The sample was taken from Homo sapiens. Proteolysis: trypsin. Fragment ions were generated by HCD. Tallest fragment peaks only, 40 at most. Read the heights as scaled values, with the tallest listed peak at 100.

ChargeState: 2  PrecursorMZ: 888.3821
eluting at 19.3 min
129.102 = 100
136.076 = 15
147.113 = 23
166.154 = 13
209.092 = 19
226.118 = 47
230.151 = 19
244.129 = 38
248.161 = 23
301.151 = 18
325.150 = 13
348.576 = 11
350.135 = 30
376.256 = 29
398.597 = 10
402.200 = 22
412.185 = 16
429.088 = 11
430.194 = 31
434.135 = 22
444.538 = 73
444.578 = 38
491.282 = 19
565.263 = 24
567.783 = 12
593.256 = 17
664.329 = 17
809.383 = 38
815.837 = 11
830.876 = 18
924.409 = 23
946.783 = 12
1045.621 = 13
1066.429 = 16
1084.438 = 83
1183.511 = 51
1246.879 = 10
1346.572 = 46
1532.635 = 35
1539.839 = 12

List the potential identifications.
DKGEYVC(+57.02)DC(+57.02)GTDKTK (0.99)

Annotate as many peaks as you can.
y1-H2O+ = 129.102 | y9+ = 1084.438 | y10+ = 1183.511 | b2-H2O+ = 226.118 | y11+ = 1346.572 | b2+ = 244.129 | y7+ = 809.383 | y13+ = 1532.635 | b4+ = 430.194 | GEY internal = 350.135 | y3+ = 376.256 | a5+ = 565.263 | y2+ = 248.161 | y1+ = 147.113 | y8+ = 924.409 | a4+ = 402.200 | DC(+57.02)GT internal = 434.135 | y2-H2O+ = 230.151 | y4+ = 491.282 | b3+ = 301.151 | y14++ = 830.876 | b5+ = 593.256 | y9-H2O+ = 1066.429 | b4-H2O+ = 412.185 | immonium Y = 136.076